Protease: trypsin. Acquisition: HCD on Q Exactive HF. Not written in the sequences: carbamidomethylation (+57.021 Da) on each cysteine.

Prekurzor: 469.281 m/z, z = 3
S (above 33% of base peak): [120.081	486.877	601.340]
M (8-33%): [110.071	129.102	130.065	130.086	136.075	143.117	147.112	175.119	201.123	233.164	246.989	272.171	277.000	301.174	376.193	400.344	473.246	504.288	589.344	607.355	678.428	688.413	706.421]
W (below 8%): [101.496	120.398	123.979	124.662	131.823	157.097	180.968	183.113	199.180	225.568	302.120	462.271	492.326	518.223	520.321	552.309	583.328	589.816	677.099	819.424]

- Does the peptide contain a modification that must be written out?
  Nope.

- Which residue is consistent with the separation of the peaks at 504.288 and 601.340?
  The difference is 97.052, which corresponds to proline (P), residue mass 97.053.

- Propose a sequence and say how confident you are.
  GILHVSVVPSNRK (0.99)

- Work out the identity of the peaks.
  110.071: immonium H, 129.102: y1-H2O, 130.086: y1-NH3, 143.117: a2, 147.112: y1, 301.174: y5 2+, 492.326: a5, 504.288: y4, 520.321: b5, 552.309: b11 2+, 583.328: y5-H2O, 589.344: b6-H2O, 601.340: y5, 607.355: b6, 678.428: a7, 688.413: b7-H2O, 706.421: b7

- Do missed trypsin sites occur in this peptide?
  Total missed: 1 (after R12).

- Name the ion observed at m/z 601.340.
  The signal at m/z 601.340 corresponds to y5, namely the last 5 residues (PSNRK), charge 1+.

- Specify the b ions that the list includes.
  b5, b6, b7 and b11.